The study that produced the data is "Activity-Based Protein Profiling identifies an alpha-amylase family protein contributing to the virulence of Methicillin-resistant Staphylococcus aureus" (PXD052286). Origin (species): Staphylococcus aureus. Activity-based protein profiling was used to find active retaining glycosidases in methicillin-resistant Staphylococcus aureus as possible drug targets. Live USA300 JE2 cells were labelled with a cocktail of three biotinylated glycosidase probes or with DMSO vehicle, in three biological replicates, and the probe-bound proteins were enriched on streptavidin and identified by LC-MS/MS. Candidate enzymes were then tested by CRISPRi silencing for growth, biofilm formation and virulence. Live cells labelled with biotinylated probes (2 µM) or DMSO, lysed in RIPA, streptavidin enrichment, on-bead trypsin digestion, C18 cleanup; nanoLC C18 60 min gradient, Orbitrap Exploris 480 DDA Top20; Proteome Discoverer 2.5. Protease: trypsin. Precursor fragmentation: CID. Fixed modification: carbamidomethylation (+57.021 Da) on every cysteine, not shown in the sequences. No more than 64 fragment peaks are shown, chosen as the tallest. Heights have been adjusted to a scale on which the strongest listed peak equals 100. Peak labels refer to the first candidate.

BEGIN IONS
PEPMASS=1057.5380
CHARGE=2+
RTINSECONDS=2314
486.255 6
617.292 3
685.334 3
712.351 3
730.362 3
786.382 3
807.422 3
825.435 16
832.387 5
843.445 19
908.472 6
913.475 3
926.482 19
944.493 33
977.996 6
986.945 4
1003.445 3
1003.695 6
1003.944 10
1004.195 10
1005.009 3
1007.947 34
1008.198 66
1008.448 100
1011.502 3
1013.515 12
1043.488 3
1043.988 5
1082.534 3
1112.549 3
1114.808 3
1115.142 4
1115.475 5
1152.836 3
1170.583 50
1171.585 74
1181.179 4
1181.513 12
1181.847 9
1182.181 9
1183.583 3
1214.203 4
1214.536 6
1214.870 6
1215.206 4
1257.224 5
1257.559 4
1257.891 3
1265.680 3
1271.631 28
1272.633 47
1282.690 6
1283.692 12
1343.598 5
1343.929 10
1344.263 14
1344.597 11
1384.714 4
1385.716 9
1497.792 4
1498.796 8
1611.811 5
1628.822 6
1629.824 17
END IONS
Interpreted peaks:
486.255 y5
617.292 y6 +M
832.387 y8 +SQ
1170.583 y11 +PQI
1271.631 y12 +T
1384.714 y13 +I
730.362 b6
843.445 b7 +I
944.493 b8 +T
1282.690 b11 +PQI
1497.792 b13 +SQ
1628.822 b14 +M
712.351 b6-H2O
825.435 b7-H2O
926.482 b8-H2O
685.334 int. PQISQM
Top candidate: EKETEIITPQISQMPVEAA - highly likely, 90%
PTMs: none
Elemental formula: C91H152N22O33S
Calculated mass: 2113.0613 Da
Measured neutral mass: 2113.061 Da
Termini: one end was not made by the enzyme